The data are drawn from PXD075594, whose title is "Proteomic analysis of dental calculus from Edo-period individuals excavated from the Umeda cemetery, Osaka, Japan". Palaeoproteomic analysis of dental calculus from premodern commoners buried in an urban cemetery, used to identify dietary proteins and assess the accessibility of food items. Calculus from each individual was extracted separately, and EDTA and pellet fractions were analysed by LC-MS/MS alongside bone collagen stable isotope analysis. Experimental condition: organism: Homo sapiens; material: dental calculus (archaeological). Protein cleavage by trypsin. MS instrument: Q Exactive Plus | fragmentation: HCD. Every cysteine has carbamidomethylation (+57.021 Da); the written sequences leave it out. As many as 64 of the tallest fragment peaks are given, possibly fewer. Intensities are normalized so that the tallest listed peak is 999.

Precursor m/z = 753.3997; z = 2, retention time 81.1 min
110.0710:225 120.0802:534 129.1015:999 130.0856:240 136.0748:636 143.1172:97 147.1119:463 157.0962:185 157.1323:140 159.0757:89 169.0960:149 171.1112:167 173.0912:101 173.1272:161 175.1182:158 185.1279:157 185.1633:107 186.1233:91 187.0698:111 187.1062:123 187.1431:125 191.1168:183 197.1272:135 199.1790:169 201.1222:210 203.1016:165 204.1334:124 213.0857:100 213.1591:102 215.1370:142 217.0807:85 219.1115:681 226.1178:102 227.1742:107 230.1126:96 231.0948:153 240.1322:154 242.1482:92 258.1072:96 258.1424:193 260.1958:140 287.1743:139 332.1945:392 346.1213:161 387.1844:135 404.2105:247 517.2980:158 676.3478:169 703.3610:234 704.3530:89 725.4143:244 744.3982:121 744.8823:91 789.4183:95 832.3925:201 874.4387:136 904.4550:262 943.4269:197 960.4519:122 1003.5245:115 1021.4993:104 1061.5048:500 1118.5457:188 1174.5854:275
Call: FAILTQEGQ(deam)IQEK
Match confidence: fairly high, 95%
Theoretical neutral mass: 1504.7773 Da
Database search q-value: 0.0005
Precursor neutral mass: 1504.785 Da
Residues whose order the peaks leave open: F1-A2, G8-Q9, Q11-E12
Ions assigned: 129.1015 is y1-H2O, 219.1115 is b2, 120.0802 is F immonium, 1061.5048 is y9, 147.1119 is y1, 332.1945 is b3, 1174.5854 is y10, 404.2105 is y3, 130.0856 is y1-NH3, 703.3610 is y6, 832.3925 is y7, 943.4269 is y8-NH3, 258.1424 is y2-H2O, 191.1168 is a2, 517.2980 is y4, 387.1844 is y3-NH3, 960.4519 is y8, 744.8823 is precursor-NH3^2